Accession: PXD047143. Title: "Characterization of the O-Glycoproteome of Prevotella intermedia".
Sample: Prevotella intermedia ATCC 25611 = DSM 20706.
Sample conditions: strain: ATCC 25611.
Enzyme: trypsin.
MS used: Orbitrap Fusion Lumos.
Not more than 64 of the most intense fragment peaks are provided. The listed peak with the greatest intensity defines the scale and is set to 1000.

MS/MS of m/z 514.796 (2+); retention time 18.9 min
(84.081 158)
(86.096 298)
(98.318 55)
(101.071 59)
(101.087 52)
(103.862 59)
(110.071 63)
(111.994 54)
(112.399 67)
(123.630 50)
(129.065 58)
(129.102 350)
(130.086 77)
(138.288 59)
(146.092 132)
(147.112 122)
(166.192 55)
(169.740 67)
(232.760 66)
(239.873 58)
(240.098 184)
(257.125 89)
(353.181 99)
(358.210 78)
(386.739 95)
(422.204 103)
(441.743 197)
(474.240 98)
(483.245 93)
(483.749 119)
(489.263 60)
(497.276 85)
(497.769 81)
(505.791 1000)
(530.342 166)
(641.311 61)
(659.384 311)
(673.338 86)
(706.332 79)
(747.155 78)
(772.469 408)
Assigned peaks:
147.11 → y1+ +K
530.34 → y4+ +NLR
659.38 → y5+ +E
772.47 → y6+ +I
386.74 → y6++
257.13 → b2+ +QQ
441.74 → b7++
129.10 → y1-H2O+
130.09 → y1-NH3+
240.10 → b2-NH3+
353.18 → b3-NH3+
101.07 → a1+
505.79 → parent-H2O++
84.08 → imm K-NH3
86.10 → imm L/I
Ranking:
1) QQIENLRK, probability 99%
Chemical formula: C43H77N15O14
Calculated monoisotopic mass: 1027.5774 Da
Bonds covered: 4 of 7
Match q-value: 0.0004
Order not shown by the fragments: N5-R7